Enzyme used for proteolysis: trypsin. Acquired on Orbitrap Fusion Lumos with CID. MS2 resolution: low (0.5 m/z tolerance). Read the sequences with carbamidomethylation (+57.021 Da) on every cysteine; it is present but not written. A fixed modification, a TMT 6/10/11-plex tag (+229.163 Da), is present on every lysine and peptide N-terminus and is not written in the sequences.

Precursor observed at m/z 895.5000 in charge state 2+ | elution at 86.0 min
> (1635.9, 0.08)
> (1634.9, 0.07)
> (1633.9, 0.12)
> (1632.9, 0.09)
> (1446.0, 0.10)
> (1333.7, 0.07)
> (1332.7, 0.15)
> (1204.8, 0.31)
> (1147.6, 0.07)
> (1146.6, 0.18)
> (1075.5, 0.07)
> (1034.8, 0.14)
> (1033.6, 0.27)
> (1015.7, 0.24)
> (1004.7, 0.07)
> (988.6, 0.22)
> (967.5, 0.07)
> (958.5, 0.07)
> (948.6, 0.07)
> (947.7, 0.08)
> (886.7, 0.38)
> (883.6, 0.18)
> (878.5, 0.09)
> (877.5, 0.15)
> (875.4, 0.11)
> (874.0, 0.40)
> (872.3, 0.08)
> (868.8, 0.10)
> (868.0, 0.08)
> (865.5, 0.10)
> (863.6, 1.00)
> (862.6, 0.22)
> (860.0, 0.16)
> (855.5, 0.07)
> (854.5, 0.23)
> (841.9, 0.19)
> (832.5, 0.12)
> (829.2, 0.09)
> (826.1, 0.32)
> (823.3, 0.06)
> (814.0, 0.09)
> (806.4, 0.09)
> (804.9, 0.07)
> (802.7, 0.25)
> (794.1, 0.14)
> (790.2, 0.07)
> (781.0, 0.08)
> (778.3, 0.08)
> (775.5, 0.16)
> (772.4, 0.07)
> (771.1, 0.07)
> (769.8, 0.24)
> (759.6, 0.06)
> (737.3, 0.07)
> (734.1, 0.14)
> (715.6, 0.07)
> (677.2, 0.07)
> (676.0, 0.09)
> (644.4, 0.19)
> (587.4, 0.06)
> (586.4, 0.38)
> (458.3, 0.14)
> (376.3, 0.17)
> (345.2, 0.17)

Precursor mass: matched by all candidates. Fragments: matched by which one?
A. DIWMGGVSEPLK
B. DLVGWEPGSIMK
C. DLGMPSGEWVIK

A, which is DIWMGGVSEPLK. Matched b and y ions by option: 17 for A, 5 for B and 5 for C.

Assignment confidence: 99%
Peak annotations:
345.2 b1
376.3 y1
458.3 b2
586.4 y3
587.4 y3 M+1
644.4 b3
715.6 y4
775.5 b4
802.7 y5
832.5 b5
883.6 y6-H2O
886.7 p-H2O^2+
958.5 y7
988.6 b7
1015.7 y8
1075.5 b8
1146.6 y9
1147.6 y9 M+1
1204.8 b9
1332.7 y10
1333.7 y10 M+1
1446.0 y11